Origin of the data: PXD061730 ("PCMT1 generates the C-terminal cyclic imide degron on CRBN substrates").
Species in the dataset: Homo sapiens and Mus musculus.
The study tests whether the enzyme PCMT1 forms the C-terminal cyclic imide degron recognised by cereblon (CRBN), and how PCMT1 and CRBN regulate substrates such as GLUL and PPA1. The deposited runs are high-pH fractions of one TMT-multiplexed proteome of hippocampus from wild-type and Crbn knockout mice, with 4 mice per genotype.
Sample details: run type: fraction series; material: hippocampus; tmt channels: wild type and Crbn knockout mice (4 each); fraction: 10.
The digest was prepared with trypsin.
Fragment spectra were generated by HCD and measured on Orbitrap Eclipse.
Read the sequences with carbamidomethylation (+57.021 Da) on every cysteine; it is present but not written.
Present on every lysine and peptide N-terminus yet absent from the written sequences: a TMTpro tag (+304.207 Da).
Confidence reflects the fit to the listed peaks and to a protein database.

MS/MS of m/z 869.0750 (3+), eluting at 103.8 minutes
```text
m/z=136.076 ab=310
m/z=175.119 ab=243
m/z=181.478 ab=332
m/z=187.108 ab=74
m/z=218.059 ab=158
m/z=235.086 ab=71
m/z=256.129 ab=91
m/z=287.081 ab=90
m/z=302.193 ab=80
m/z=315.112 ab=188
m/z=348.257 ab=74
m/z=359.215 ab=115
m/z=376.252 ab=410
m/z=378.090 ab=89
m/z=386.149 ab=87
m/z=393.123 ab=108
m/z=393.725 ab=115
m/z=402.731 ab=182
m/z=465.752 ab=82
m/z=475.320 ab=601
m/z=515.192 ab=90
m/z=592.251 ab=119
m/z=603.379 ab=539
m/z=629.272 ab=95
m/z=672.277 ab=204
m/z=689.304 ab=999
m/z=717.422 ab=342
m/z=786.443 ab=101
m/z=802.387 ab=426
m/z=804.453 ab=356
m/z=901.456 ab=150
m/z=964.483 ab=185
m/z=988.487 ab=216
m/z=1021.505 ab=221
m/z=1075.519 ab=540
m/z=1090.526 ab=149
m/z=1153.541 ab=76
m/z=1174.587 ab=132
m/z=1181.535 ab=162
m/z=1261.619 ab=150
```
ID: AVQNSCGCYSVSSVLPGCAER, firm
Modifications: only the fixed ones; Monoisotopic mass: 2604.2055 Da; Order not fixed by the main ion series: G17-E20
Peak labels: 136.076 immonium Y | 175.119 y1 | 187.108 SV internal | 218.059 CG internal | 315.112 PGC internal | 348.257 a1 | 376.252 b1 | 378.090 CGC internal | 386.149 PGCA internal | 475.320 b2 | 515.192 PGCAE internal | 592.251 y5 | 603.379 b3 | 672.277 y6-NH3 | 689.304 y6 | 717.422 b4 | 786.443 b5-H2O | 802.387 y7 | 804.453 b5 | 901.456 y8 | 964.483 b6 | 988.487 y9 | 1021.505 b7 | 1075.519 y10 | 1153.541 a8 | 1174.587 y11 | 1181.535 b8 | 1261.619 y12